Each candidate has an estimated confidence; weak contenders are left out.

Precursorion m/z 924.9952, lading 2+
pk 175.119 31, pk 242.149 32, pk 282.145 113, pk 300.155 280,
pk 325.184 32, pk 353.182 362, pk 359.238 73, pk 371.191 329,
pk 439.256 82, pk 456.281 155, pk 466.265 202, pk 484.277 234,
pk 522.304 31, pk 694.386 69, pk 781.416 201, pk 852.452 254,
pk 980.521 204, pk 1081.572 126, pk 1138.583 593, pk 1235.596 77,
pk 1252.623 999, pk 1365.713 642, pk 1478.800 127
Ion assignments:
* 175.119 = y1
* 242.149 = int(GLA)
* 282.145 = b3-H2O
* 300.155 = b3
* 353.182 = b4-H2O
* 359.238 = y3
* 371.191 = b4
* 456.281 = a5
* 466.265 = b5-H2O
* 484.277 = b5
* 522.304 = y4
* 694.386 = y6
* 781.416 = y7
* 852.452 = y8
* 980.521 = y9
* 1081.572 = y10
* 1138.583 = y11
* 1235.596 = y12-NH3
* 1252.623 = y12
* 1365.713 = y13
* 1478.800 = y14
Sequence: EGLALLNGTQASTAYALR - 0.99
Formula: C80H133N23O27
Theoretical neutral mass: 1847.9741 Da
Precursor mass error: +0.9 ppm
Share of listed intensity explained: 98%
Backbone bonds with an ion: 13 of 17
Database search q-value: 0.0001
Source protein: Histidine ammonia-lyase (hutH, Q88CZ7)
Protein's organism: Pseudomonas putida
Residues whose order the peaks leave open: E1-L3, T13-A14, A16-L17

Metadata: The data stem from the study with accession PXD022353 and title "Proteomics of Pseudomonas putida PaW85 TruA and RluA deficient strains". Sample species: Pseudomonas putida KT2440. Conditions of this sample: strain: PaW85 (KT2440 isogenic); material: whole cells; genotype: truA deletion; medium: M9 glucose + casamino acids; time: mid-log phase. Proteolysis: trypsin. MS used: LTQ Orbitrap XL.